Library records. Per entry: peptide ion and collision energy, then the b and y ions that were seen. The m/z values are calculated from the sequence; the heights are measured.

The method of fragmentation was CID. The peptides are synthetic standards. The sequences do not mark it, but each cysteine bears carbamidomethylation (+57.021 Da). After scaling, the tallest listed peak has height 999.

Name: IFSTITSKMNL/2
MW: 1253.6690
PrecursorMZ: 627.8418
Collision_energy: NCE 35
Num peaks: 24
246.145 55 y2
261.160 83 b2
347.184 2 y6++
348.192 29 b3
377.185 39 y3
403.726 17 y7++
449.239 36 b4
454.250 16 y8++
505.273 152 b9++
505.280 152 y4
562.294 999 b10++
562.324 999 b5
571.300 185 y10++
592.312 208 y5
663.371 38 b6
693.360 522 y6
750.403 23 b7
806.444 101 y7
878.498 57 b8
907.492 56 y8
994.524 281 y9
1009.539 160 b9
1123.582 52 b10
1141.592 18 y10

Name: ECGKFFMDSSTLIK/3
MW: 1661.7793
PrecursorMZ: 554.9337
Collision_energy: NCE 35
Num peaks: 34
187.144 7 y3++
238.102 18 b4++
260.197 48 y2
281.184 3 y5++
290.081 23 b2
324.700 50 y6++
347.102 8 b3
373.281 97 y3
382.213 130 y7++
385.171 11 b6++
447.734 255 y8++
450.691 37 b7++
474.329 115 y4
475.197 40 b4
508.204 33 b8++
551.720 1 b9++
561.361 179 y5
594.802 193 y10++
595.236 193 b10++
622.265 10 b5
645.760 20 b11++
648.393 474 y6
658.850 95 y11++
687.360 657 y12++
758.844 37 b13++
763.420 999 y7
767.376 29 y13++
769.334 15 b6
894.460 203 y8
900.374 9 b7
1015.401 1 b8
1041.529 4 y9
1188.597 3 y10
1189.465 5 b10

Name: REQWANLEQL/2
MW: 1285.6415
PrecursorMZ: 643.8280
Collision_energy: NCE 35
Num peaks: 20
260.160 267 y2
286.151 35 b2
336.167 10 b5++
389.203 124 y3
393.188 20 b6++
414.210 197 b3
449.730 214 b7++
502.287 132 y4
514.251 592 b8++
578.281 999 b9++
600.289 271 b4
616.330 339 y5
671.326 396 b5
687.367 94 y6
785.369 324 b6
873.446 67 y7
898.453 619 b7
1001.505 17 y8
1027.496 694 b8
1155.554 41 b9

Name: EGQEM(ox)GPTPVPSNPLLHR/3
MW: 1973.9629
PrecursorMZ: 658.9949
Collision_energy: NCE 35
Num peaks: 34
213.135 5 y3++
312.178 10 y2
315.130 6 b3
318.203 14 y5++
375.224 16 y6++
418.741 9 y7++
425.262 11 y3
444.173 12 b4
467.267 586 y8++
516.801 11 y9++
538.346 12 y4
565.327 211 y10++
591.208 58 b5
615.851 22 y11++
635.399 50 y5
648.229 66 b6
664.378 12 y12++
692.888 999 y13++
745.282 2 b7
749.442 16 y6
766.406 253 y14++
830.927 150 y15++
836.474 12 y7
846.330 40 b8
900.933 1 b17++
923.467 1 y17++
933.526 110 y8
943.383 3 b9
1032.595 3 y9
1042.451 49 b10
1129.648 6 y10
1226.536 2 b12
1230.695 1 y11
1340.579 2 b13

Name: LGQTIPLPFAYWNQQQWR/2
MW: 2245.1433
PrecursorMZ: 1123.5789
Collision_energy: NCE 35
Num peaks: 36
361.198 16 y2
400.219 16 b4
489.257 20 y3
513.303 86 b5
610.356 9 b6
617.315 36 y4
640.302 1 y9++
713.836 2 y10++
723.440 48 b7
745.374 37 y5
762.363 125 y11++
818.905 8 y12++
820.493 1 b8
859.417 120 y6
867.431 295 y13++
923.973 110 y14++
967.561 17 b9
974.497 20 y15++
1038.526 37 y16++
1038.598 37 b10
1045.496 133 y7
1067.037 10 y17++
1201.662 16 b11
1208.560 124 y8
1279.597 105 y9
1387.741 12 b12
1426.665 13 y10
1501.784 7 b13
1523.718 417 y11
1629.842 8 b14
1636.802 18 y12
1733.855 999 y13
1757.901 9 b15
1846.939 11 y14
1885.960 8 b16
1947.986 4 y15

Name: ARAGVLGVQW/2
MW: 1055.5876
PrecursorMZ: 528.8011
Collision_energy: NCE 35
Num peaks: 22
205.097 306 y1
228.140 56 b5++
228.146 56 b2
299.183 14 b3
313.193 14 b7++
333.156 321 y2
356.204 12 b4
362.727 188 b8++
426.756 264 b9++
432.224 29 y3
455.272 202 b5
489.246 182 y4
493.283 13 y9++
568.357 332 b6
602.330 141 y5
625.378 124 b7
701.398 7 y6
724.446 762 b8
758.420 8 y7
829.457 65 y8
852.505 999 b9
985.558 2 y9

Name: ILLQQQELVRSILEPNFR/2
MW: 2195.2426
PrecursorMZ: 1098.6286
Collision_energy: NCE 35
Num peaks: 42
322.187 10 y2
340.259 8 b3
436.230 19 y3
468.318 18 b4
533.283 999 y4
566.317 9 y9++
596.377 21 b5
611.369 30 b10++
654.885 14 b11++
662.326 89 y5
672.393 106 y11++
711.427 11 b12++
724.435 25 b6
736.915 33 y12++
767.969 10 b13++
775.410 127 y6
800.944 44 y13++
832.491 10 b14++
853.478 40 b7
864.973 19 y14++
888.494 78 y7
929.003 10 y15++
938.039 27 b16++
966.562 21 b8
975.526 223 y8
985.545 26 y16++
1011.573 16 b17++
1042.087 33 y17++
1065.630 66 b9
1131.627 21 y9
1221.731 83 b10
1230.695 15 y10
1308.763 62 b11
1343.779 47 y11
1421.848 71 b12
1472.822 17 y12
1534.932 96 b13
1663.974 599 b14
1728.939 2 y14
1761.027 5 b15
1856.998 2 y15
1875.070 10 b16

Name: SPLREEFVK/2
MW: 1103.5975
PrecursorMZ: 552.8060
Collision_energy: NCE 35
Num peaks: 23
185.092 5 b2
227.642 3 b4++
246.181 71 y2
292.164 5 b5++
298.176 3 b3
326.171 3 y5++
356.685 11 b6++
393.250 205 y3
404.222 8 y6++
430.219 78 b7++
454.277 48 b4
460.764 32 y7++
479.753 33 b8++
509.290 68 y8++
522.292 118 y4
583.320 118 b5
651.335 37 y5
712.362 381 b6
807.436 26 y6
859.431 518 b7
920.520 23 y7
958.499 999 b8
1017.573 1 y8

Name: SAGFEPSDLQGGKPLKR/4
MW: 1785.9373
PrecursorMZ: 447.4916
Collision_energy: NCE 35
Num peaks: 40
152.111 1 y2++
159.076 77 b2
175.119 8 y1
214.487 2 y5+++
216.098 14 b3
233.494 3 y6+++
252.501 2 y7+++
257.179 4 y4++
295.187 11 y8+++
303.214 1 y2
321.227 3 y5++
332.882 25 y9+++
349.737 6 y6++
363.166 24 b4
371.224 16 y10+++
378.248 99 y7++
416.298 17 y3
432.586 210 y12+++
475.600 32 y13+++
492.209 36 b5
498.819 45 y9++
513.351 15 y4
538.282 42 b16+++
543.630 999 y15+++
556.333 88 y10++
567.309 55 y16+++
589.262 7 b6
599.849 39 y11++
641.446 4 y5
648.375 554 y12++
676.294 3 b7
686.331 2 b14++
698.467 2 y6
712.896 135 y13++
755.489 2 y7
786.431 2 y14++
791.321 22 b8
883.547 1 y8
904.405 2 b9
1032.463 1 b10

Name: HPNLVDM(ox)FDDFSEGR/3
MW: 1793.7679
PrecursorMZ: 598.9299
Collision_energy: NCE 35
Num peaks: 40
175.085 79 b3++
175.119 79 y1
181.095 8 y3++
232.140 186 y2
235.119 125 b2
281.161 29 b5++
298.145 42 y5++
338.674 86 b6++
349.162 22 b3
361.183 244 y3
412.192 260 b7++
413.172 95 y7++
448.215 999 y4
462.246 151 b4
485.726 627 b8++
486.707 226 y8++
543.240 802 b9++
560.224 138 y9++
561.314 578 b5
595.283 79 y5
600.753 4 b10++
617.738 190 y10++
667.272 30 y11++
674.287 818 b11++
676.341 209 b6
710.310 651 y6
717.803 307 b12++
780.835 51 y13++
782.325 125 b13++
810.835 75 b14++
823.377 406 b7
825.337 438 y7
829.362 52 y14++
970.445 98 b8
972.406 166 y8
1085.472 50 b9
1119.441 2 y9
1200.499 81 b10
1234.468 21 y10
1347.567 1 b11

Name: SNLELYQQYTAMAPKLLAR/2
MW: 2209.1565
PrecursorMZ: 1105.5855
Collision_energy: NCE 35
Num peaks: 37
315.166 11 b3
359.240 37 y3
444.209 70 b4
472.324 113 y4
536.321 7 y10++
557.293 87 b5
600.419 32 y5
681.882 46 y12++
697.472 999 y6
720.356 93 b6
745.911 65 y13++
768.509 587 y7
827.443 189 y14++
848.415 72 b7
883.985 135 y15++
899.549 543 y8
926.469 25 b16++
970.587 423 y9
976.473 148 b8
1005.048 89 y17++
1018.530 77 b18++
1071.634 704 y10
1139.537 106 b9
1234.698 623 y11
1240.584 63 b10
1311.622 65 b11
1362.756 525 y12
1442.662 92 b12
1490.815 344 y13
1513.699 117 b13
1610.752 14 b14
1653.878 225 y14
1738.847 17 b15
1766.962 53 y15
1851.931 25 b16
1896.005 13 y16
1965.015 32 b17

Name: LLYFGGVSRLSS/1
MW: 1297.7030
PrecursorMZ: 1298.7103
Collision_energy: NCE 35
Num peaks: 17
390.239 25 b3
462.267 52 y4
537.307 25 b4
549.299 73 y5
594.329 31 b5
648.367 39 y6
651.350 73 b6
705.389 138 y7
750.419 198 b7
762.410 134 y8
837.451 57 b8
909.479 138 y9
993.552 939 b9
1072.542 241 y10
1106.636 289 b10
1185.626 48 y11
1193.668 999 b11

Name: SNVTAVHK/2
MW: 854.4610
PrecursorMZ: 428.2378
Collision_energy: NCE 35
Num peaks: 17
147.113 73 y1
202.082 701 b2
278.166 5 y5++
284.172 103 y2
301.151 167 b3
327.700 94 y6++
355.185 17 b7++
383.240 107 y3
384.722 145 y7++
402.198 78 b4
454.277 205 y4
473.235 20 b5
555.325 999 y5
572.304 58 b6
654.393 625 y6
709.363 169 b7
768.436 10 y7